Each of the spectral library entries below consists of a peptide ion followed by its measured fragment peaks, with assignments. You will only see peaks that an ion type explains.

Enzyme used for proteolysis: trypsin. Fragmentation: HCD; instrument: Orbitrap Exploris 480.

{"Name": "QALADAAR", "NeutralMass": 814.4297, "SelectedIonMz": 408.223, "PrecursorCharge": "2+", "data": [[200.103, 10, "b2+"], [229.130, 5, "y2-NH3+"], [246.156, 7, "y2+"], [256.166, 1, "int. ALA"], [258.109, 3, "int. ADA"], [295.177, 7, "b3-H2O+"], [296.161, 17, "b3-NH3+"], [300.156, 4, "int. LAD"], [300.167, 3, "y3-NH3+"], [308.675, 2, "y6++"], [313.187, 5, "b3+"], [317.194, 53, "y3+"], [329.147, 1, "int. ADAA"], [366.215, 4, "b4-H2O+"], [367.198, 3, "b4-NH3+"], [371.193, 1, "int. ALAD"], [399.218, 100, "precursor-H2O++"], [414.210, 1, "y4-H2O+"], [415.194, 4, "y4-NH3+"], [432.221, 58, "y4+"], [481.241, 11, "b5-H2O+"], [482.225, 1, "b5-NH3+"], [485.248, 2, "y5-H2O+"], [486.231, 1, "y5-NH3+"], [503.258, 90, "y5+"], [552.279, 4, "b6-H2O+"], [598.330, 1, "y6-H2O+"], [616.342, 78, "y6+"], [623.316, 2, "b7-H2O+"], [687.378, 18, "y7+"]]}
Confidence: very high, 99%